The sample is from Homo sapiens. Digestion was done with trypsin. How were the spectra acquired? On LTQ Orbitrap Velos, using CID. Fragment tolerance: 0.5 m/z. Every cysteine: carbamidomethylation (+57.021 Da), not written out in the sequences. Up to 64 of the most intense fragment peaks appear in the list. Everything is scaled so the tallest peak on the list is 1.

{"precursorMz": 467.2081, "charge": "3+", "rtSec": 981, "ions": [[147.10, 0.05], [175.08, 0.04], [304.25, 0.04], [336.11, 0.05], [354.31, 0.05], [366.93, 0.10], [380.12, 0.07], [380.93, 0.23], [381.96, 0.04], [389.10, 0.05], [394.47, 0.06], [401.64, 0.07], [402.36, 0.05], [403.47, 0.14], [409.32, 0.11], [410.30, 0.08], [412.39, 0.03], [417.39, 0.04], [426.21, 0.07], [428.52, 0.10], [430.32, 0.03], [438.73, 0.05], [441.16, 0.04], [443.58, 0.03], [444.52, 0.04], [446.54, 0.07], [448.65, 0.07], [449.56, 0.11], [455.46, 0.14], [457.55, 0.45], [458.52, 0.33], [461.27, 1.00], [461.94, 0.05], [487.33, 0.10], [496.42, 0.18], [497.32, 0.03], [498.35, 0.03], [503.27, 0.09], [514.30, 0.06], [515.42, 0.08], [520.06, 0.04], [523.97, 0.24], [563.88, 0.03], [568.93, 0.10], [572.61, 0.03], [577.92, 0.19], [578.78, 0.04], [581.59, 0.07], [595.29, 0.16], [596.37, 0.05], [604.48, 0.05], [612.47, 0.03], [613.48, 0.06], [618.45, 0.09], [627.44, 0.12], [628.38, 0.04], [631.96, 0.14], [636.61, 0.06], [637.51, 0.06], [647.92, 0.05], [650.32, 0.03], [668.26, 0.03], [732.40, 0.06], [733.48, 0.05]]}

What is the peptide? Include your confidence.
HTDCPGHADYVK
Confidence: 0.99

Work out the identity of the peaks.
mz,ion
461.27,precursor-H2O^3
523.97,y9^2
577.92,b10^2
496.42,b9^2
595.29,y5
403.47,b7^2
631.96,y11^2
627.44,b11^2
409.32,y3
568.93,b10-H2O^2
366.93,y6^2
487.33,b9-H2O^2
618.45,b11-H2O^2
732.40,y6
514.30,b4
596.37,y5 M+1
147.10,y1
668.26,b6

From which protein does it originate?
Elongation factor Tu, mitochondrial (TUFM, P49411), residues 127 to 138.